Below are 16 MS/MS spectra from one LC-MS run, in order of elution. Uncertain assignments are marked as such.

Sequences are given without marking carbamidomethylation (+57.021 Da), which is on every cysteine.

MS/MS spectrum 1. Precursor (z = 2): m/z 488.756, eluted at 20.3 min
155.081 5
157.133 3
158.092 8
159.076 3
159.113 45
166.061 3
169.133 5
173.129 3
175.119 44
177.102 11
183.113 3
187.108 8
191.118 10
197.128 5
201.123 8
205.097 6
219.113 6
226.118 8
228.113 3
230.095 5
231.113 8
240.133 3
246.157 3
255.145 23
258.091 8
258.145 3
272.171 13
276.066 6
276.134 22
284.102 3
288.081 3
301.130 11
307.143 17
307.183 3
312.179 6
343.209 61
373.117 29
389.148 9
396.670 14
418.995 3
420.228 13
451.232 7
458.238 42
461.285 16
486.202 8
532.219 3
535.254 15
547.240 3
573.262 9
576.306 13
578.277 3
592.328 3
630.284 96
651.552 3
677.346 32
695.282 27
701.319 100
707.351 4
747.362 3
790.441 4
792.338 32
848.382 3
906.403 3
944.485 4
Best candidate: ADLTDSAKR (fair)
Identified fragments: 158.092 is y1-NH3, 159.076 is a2, 175.119 is y1, 461.285 is y4, 576.306 is y5, 677.346 is y6, 790.441 is y7

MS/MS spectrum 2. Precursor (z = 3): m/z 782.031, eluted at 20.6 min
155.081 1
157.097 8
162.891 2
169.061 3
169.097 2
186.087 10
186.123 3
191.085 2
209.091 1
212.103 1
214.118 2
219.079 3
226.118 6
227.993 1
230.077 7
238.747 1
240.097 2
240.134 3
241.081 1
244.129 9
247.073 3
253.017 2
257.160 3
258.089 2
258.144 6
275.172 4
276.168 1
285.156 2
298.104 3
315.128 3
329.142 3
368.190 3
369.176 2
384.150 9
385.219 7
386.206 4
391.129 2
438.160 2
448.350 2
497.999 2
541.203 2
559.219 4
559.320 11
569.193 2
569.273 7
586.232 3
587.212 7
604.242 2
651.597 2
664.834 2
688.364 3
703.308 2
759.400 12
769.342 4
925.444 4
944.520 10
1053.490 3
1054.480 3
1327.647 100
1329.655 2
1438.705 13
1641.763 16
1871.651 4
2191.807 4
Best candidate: VGSMDNVGQEPGGGN[Deamidated]GKAEGVQQK (good)
Cleavages seen: 10 of 23
Identified fragments: 155.081 is internal-PG, 157.097 is b2, 186.087 is internal-GQ, 186.123 is internal-GK, 191.085 is internal-SM-CO, 212.103 is internal-PGG, 214.118 is internal-NV, 219.079 is internal-SM, 226.118 is b3-H2O, 230.077 is internal-DN, 244.129 is b3, 247.073 is internal-MD, 257.160 is y2-H2O, 258.144 is y2-NH3, 275.172 is y2, 285.156 is internal-VGQ, 315.128 is internal-GQE, 384.150 is internal-PGGGN[Deamidated], 385.219 is y3-H2O, 386.206 is y3-NH3, 391.129 is internal-GSMD, 559.320 is y5, 586.232 is b6-H2O, 587.212 is b6-NH3, 604.242 is b6, 688.364 is y6, 703.308 is b7, 759.400 is y7, 944.520 is y9, 1327.647 is y14, 1438.705 is y15-H2O, 1641.763 is y17

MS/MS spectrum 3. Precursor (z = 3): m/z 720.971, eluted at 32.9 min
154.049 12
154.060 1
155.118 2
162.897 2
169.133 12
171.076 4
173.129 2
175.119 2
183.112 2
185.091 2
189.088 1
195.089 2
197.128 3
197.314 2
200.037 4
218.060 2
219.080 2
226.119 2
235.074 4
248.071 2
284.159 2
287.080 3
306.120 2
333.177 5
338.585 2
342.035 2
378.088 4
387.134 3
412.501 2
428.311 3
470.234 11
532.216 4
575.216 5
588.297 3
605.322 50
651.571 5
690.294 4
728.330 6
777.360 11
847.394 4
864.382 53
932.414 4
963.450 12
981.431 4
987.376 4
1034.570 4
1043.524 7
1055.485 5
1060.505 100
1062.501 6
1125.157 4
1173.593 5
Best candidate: SM[Oxidation]STTSCGCLPVSGSYHGEK (good)
Cleavages seen: 8 of 19 | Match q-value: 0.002
Identified fragments: 169.133 is internal-PV-CO, 171.076 is b2-CH4SO, 189.088 is internal-ST, 195.089 is internal-HG, 197.128 is internal-PV, 218.060 is internal-CG, 235.074 is b2, 248.071 is internal-SC, 284.159 is internal-PVS, 333.177 is y3, 378.088 is internal-CGC, 470.234 is y4, 777.360 is y7, 864.382 is y8, 963.450 is y9, 1060.505 is y10, 1173.593 is y11

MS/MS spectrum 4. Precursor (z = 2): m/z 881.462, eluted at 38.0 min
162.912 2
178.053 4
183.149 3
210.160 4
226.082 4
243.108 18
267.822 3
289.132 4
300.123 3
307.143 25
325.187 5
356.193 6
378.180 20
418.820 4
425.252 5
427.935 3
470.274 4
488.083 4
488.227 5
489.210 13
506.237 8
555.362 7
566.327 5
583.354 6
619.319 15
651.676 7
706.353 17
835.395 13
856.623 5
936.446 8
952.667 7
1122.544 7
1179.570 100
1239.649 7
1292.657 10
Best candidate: KVNQIGSVTESIQACK (tentative); alternatively KVNQIGSVTESLQACK (tentative)
Identified fragments under the best match: 210.160 is b2-H2O, 243.108 is internal-NQ, 289.132 is y2-H2O, 307.143 is y2, 325.187 is b3-NH3, 356.193 is internal-NQI, 378.180 is y3, 470.274 is b4, 488.227 is y4-H2O, 489.210 is y4-NH3, 506.237 is y4, 555.362 is a5, 566.327 is b5-NH3, 583.354 is b5, 619.319 is y5, 706.353 is y6, 835.395 is y7, 936.446 is y8, 1122.544 is y10, 1179.570 is y11, 1239.649 is b12-NH3, 1292.657 is y12

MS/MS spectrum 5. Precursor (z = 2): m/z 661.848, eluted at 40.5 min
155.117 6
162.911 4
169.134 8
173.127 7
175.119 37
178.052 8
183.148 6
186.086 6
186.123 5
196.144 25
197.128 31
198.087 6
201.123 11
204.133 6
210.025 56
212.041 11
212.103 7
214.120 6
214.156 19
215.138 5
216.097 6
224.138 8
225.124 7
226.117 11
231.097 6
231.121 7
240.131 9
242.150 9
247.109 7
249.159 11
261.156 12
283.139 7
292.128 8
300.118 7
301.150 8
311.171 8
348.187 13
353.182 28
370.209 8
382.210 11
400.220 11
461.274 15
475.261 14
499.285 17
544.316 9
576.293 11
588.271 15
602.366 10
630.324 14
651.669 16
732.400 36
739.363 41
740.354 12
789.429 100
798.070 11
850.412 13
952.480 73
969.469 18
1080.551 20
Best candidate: QLQYGGSLATAGR with an M+1 precursor (firm)
Cleavages seen: 6 of 12 | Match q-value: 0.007
Identified fragments: 175.119 is y1, 214.156 is a2, 224.138 is b2-H2O, 225.124 is b2-NH3, 242.150 is b2, 301.150 is internal-ATAG, 353.182 is b3-NH3, 370.209 is b3, 475.261 is y5, 732.400 is y8, 789.429 is y9, 952.480 is y10, 1080.551 is y11

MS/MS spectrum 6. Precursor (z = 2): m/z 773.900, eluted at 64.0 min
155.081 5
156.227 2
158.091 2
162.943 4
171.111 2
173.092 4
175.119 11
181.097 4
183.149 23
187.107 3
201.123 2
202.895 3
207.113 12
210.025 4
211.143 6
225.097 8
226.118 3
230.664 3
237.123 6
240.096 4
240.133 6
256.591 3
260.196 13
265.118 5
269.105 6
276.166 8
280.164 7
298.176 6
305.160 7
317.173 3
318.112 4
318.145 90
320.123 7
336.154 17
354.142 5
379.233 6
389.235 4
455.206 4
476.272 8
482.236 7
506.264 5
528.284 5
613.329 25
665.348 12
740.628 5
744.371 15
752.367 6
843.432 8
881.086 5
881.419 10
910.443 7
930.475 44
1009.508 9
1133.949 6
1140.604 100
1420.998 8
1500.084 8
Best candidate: ATYAPLSVMHSEKL (firm)
Cleavages seen: 10 of 13 | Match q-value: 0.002
Identified fragments: 155.081 is b2-H2O, 173.092 is b2, 183.149 is internal-PL-CO, 187.107 is internal-SV, 201.123 is internal-LS, 211.143 is internal-PL, 225.097 is internal-HS, 237.123 is internal-TY-CO, 260.196 is y2, 265.118 is internal-TY, 269.105 is internal-MH, 280.164 is internal-PLS-H2O, 298.176 is internal-PLS, 318.145 is b3-H2O, 336.154 is b3, 354.142 is internal-HSE, 389.235 is y3, 455.206 is internal-SVMH, 476.272 is y4, 482.236 is internal-HSEK, 528.284 is internal-PLSVM, 613.329 is y5, 744.371 is y6, 843.432 is y7, 930.475 is y8, 1140.604 is y10

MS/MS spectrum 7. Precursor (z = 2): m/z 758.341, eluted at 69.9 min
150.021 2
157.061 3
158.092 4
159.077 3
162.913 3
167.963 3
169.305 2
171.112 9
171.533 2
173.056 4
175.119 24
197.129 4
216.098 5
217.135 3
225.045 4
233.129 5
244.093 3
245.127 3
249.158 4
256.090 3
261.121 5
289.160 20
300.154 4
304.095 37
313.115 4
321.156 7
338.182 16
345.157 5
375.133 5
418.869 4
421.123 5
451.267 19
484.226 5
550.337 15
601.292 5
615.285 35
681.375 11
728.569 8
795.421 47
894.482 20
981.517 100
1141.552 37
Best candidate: MGDACSVNMVIYR (firm)
Cleavages seen: 10 of 12 | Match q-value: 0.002
Identified fragments: 158.092 is y1-NH3, 173.056 is internal-GD, 175.119 is y1, 244.093 is internal-GDA, 304.095 is b3, 321.156 is y2-NH3, 338.182 is y2, 345.157 is internal-VNM, 375.133 is b4, 451.267 is y3, 550.337 is y4, 681.375 is y5, 795.421 is y6, 894.482 is y7, 981.517 is y8, 1141.552 is y9

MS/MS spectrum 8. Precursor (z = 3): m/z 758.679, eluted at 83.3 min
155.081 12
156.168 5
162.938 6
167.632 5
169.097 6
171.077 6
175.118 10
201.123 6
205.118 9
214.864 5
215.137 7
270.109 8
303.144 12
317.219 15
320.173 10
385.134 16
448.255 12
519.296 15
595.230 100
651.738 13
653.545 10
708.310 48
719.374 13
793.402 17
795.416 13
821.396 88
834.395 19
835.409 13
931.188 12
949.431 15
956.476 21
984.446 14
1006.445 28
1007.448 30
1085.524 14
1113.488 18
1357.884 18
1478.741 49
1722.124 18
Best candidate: YRCDLLYEGPGDDEAAMGIK with an M+1 precursor (firm)
Cleavages seen: 13 of 19 | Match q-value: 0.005
Identified fragments: 155.081 is internal-GP, 270.109 is internal-PGD, 303.144 is b2-NH3, 317.219 is y3, 320.173 is b2, 385.134 is internal-PGDD, 448.255 is y4, 519.296 is y5, 595.230 is b4, 708.310 is b5, 719.374 is y7, 793.402 is a6, 821.396 is b6, 834.395 is y8, 949.431 is y9, 984.446 is b7, 1006.445 is y10, 1007.448 is y10 isotope, 1113.488 is b8

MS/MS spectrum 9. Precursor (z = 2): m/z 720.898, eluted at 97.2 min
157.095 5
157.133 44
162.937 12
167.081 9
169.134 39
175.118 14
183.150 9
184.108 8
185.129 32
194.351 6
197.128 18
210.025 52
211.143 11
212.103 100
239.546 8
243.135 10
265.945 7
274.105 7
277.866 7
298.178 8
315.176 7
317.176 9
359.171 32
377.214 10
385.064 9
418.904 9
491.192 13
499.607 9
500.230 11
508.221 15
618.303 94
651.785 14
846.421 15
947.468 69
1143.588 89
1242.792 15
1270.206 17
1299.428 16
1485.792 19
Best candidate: AILPVTLDTPMNR (firm)
Cleavages seen: 6 of 12 | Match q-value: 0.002
Identified fragments: 157.133 is a2, 169.134 is internal-PV-CO, 175.118 is y1, 183.150 is internal-LP-CO, 185.129 is b2, 197.128 is internal-PV, 211.143 is internal-LP, 298.178 is internal-PVT, 500.230 is y4-NH3, 618.303 is y5, 846.421 is y7, 947.468 is y8, 1143.588 is y10

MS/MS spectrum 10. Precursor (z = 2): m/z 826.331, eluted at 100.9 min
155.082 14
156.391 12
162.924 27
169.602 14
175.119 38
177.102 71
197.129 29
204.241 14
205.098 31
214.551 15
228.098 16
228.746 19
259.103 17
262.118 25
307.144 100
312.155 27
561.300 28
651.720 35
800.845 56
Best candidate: GFGFVDFDSEEDCK (tentative)
Identified fragments: 177.102 is a2, 205.098 is b2, 262.118 is b3, 307.144 is y2

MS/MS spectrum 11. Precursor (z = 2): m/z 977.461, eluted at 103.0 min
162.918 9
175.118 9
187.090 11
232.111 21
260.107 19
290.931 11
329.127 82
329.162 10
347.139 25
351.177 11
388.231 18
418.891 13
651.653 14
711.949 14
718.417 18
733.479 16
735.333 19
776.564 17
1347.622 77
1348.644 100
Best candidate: CVSIFPESGNFNVDNVR (good)
Cleavages seen: 5 of 16 | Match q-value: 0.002
Identified fragments: 175.118 is y1, 232.111 is a2, 260.107 is b2, 329.127 is b3-H2O, 347.139 is b3, 388.231 is y3, 1347.622 is y12

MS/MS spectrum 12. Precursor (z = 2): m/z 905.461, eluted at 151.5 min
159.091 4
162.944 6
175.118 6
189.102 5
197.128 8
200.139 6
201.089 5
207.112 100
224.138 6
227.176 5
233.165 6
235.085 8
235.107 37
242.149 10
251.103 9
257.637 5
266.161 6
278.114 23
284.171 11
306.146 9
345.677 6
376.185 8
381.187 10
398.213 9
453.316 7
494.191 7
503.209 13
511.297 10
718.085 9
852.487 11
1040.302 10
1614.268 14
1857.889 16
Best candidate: SFADYNLFDLLLNHK (good)
Cleavages seen: 6 of 14 | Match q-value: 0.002
Identified fragments: 207.112 is a2, 227.176 is internal-LL, 235.107 is b2, 266.161 is y2-H2O, 278.114 is internal-YN, 284.171 is y2, 306.146 is b3, 376.185 is internal-LFD, 381.187 is y3-NH3, 398.213 is y3, 511.297 is y4, 852.487 is y7

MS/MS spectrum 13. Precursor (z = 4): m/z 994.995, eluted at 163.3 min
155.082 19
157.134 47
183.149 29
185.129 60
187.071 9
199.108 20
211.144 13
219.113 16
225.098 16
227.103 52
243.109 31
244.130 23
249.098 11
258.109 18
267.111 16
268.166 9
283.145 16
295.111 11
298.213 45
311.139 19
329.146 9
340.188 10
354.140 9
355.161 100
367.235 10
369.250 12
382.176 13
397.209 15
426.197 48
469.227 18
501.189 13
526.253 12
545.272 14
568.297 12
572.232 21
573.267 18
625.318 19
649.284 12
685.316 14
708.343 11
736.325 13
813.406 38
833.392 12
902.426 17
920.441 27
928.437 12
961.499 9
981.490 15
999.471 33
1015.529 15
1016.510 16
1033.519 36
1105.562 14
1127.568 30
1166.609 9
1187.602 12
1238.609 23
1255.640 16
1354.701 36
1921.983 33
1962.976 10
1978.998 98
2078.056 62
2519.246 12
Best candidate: AILAGEYDALPEQ[Deamidated]AFYMVGPIEEVVQKAEKLAEEHS with an M+1 precursor (tentative); alternatively AILAGEYDALPEQAFYMVGPIEEVVQ[Deamidated]KAEKLAEEHS with an M+1 precursor (tentative); alternatively AILAGEYDALPEQAFYMVGPIEEVVQKAEKLAEEHS with an M+2 precursor (speculative)
Identified fragments under the best match: 157.134 is a2, 185.129 is b2, 225.098 is y2-H2O, 243.109 is y2, 258.109 is internal-AGE, 268.166 is internal-GPI, 298.213 is b3, 340.188 is internal-LPE, 354.140 is y3-H2O, 367.235 is internal-VGPI, 369.250 is b4, 382.176 is internal-AFY, 397.209 is internal-DALP, 469.227 is internal-LPEQ[Deamidated], 501.189 is y4, 568.297 is internal-PIEEV, 572.232 is y5, 685.316 is y6, 813.406 is y7, 920.441 is y33++++

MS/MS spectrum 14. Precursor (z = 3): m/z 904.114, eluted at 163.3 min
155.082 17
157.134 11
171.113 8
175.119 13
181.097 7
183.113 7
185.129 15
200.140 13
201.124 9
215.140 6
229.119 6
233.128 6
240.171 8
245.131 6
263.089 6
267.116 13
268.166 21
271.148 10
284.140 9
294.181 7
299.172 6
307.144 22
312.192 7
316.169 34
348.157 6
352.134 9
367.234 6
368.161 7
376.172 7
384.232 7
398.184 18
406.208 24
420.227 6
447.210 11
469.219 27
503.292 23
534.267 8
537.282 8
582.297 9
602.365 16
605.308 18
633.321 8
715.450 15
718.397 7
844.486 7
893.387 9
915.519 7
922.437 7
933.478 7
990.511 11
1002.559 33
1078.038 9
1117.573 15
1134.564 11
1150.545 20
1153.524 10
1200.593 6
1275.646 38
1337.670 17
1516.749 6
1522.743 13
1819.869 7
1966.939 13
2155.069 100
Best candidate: MYGFLPWNALPGIVCGNTLANICK with an M+1 precursor (tentative); alternatively MYGFLPWN[Deamidated]ALPGIVCGNTLANICK (speculative)
Identified fragments under the best match: 267.116 is a2, 307.144 is y2, 352.134 is b3, 420.227 is y3, 534.267 is y4, 605.308 is y5, 718.397 is y6, 933.478 is y8, 990.511 is y9, 1150.545 is y10, 1516.749 is y14

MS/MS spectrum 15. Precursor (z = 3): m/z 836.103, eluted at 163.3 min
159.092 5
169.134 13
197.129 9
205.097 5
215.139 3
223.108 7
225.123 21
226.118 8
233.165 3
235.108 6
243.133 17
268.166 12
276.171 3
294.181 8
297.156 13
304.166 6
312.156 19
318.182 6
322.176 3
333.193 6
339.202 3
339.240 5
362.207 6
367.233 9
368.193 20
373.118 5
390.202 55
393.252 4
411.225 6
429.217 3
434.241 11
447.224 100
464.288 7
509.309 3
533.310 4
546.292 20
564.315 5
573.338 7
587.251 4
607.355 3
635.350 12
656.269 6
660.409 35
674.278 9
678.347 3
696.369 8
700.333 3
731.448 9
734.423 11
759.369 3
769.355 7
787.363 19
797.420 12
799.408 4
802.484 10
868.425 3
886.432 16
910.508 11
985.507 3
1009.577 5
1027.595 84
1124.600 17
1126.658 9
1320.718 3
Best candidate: SPDCTLIVVSNPVDVLTYVTWK (firm)
Cleavages seen: 13 of 21 | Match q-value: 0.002
Identified fragments: 159.092 is immonium W, 312.156 is internal-PVD, 333.193 is y2, 373.118 is internal-PDC, 390.202 is y6-H2O++, 411.225 is internal-PVDV, 434.241 is y3, 533.310 is y4, 587.251 is internal-PDCTL, 656.269 is b6-H2O, 674.278 is b6, 678.347 is y5-H2O, 696.369 is y5, 700.333 is internal-PDCTLI, 759.369 is a7, 769.355 is b7-H2O, 787.363 is b7, 797.420 is y6, 868.425 is b8-H2O, 886.432 is b8, 910.508 is y7, 985.507 is b9, 1009.577 is y8, 1124.600 is y9, 1320.718 is y11

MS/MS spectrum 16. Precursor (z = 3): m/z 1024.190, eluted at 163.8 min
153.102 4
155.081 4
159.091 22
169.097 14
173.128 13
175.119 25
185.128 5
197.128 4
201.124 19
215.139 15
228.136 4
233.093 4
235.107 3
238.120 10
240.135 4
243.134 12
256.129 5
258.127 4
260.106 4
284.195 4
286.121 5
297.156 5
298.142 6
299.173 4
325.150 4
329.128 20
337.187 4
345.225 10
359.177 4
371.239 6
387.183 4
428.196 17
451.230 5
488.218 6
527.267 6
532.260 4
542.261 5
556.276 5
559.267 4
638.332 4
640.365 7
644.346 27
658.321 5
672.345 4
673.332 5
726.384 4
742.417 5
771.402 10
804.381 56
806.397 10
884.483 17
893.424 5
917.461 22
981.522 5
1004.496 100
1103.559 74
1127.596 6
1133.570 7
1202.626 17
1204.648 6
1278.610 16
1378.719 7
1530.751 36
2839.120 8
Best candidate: MGVEAVLALLEASPGTPACVVSLCGNQAVR with an M+1 precursor (good)
Cleavages seen: 13 of 29 | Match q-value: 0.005
Identified fragments: 155.081 is internal-PG, 169.097 is internal-PA, 173.128 is internal-SL-CO, 175.119 is y1, 185.128 is internal-LA, 201.124 is internal-SL, 215.139 is internal-LE-CO, 238.120 is internal-ASP-H2O, 243.134 is internal-LE, 256.129 is internal-ASP, 260.106 is internal-CV, 284.195 is internal-AVL, 299.173 is internal-QAV, 329.128 is internal-PAC, 345.225 is y3, 428.196 is internal-PACV, 488.218 is b5, 527.267 is internal-PACVV, 644.346 is y6, 673.332 is y12-NH3++, 771.402 is b8, 804.381 is y7, 884.483 is b9, 893.424 is y17++, 917.461 is y8, 1004.496 is y9, 1103.559 is y10, 1202.626 is y11, 1530.751 is y14

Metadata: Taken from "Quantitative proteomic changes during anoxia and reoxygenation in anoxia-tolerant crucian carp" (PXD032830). The study asks how the proteome of the anoxia-tolerant crucian carp responds to anoxia and reoxygenation. Brain, heart and liver from fish kept in normoxia, five days of anoxia, or five days of anoxia plus one day of reoxygenation (six fish per group) were analysed by label-free proteomics. Recorded for this sample: organism: Carassius carassius. The protease used was trypsin. Mass spectrometer: Q Exactive.